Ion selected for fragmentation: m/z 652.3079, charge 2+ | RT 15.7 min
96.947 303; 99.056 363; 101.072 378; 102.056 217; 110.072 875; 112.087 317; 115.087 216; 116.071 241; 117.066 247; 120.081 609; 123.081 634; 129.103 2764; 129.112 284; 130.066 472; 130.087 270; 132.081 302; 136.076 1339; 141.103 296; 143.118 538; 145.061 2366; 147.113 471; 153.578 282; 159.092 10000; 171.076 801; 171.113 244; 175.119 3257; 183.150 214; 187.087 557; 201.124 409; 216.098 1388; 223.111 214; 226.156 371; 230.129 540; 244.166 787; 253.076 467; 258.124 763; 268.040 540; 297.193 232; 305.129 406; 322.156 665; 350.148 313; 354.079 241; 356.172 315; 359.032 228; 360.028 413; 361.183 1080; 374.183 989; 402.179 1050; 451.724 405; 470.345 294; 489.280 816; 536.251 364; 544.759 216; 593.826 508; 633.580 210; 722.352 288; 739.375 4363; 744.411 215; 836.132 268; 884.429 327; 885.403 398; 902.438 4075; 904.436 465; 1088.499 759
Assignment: SGAWYSYKGER
Probability correct: 99%
Calculated monoisotopic mass: 1302.5993 Da | Intensity explained: 66% | Backbone bonds with an ion: 7 of 10 | Protein's organism: Nitrospira moscoviensis | Precursor neutral mass: 1302.601 Da | Residues the ladder does not order: S1-G2, S6-Y7, G9-E10
Labelled peaks:
immonium E: 102.056
immonium R-NH3: 112.087
a2+: 117.066
immonium R: 129.112
immonium Y: 136.076
b2+: 145.061
immonium W: 159.092
y1+: 175.119
b3+: 216.098
internal-AW-CO: 230.129
internal-AW: 258.124
internal-WY-CO: 322.156
internal-WY: 350.148
y3+: 361.183
a4+: 374.183
b4+: 402.179
y7++: 451.724
y4+: 489.280
y8-NH3++: 536.251
y8++: 544.759
y6-NH3+: 722.352
y6+: 739.375
y7-H2O+: 884.429
y7-NH3+: 885.403
y7+: 902.438

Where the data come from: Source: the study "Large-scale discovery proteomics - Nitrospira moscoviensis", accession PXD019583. The sample was prepared from Nitrospira moscoviensis. Experimental condition: strain: M-1; genome: NZ_CP011801.1; material: cells; medium: NOB mineral salts medium with nitrite; setting: membrane bioreactor, steady state; extract: membrane protein fraction (DDM solubilised). Proteolytic enzyme: trypsin. The instrument used was Q Exactive.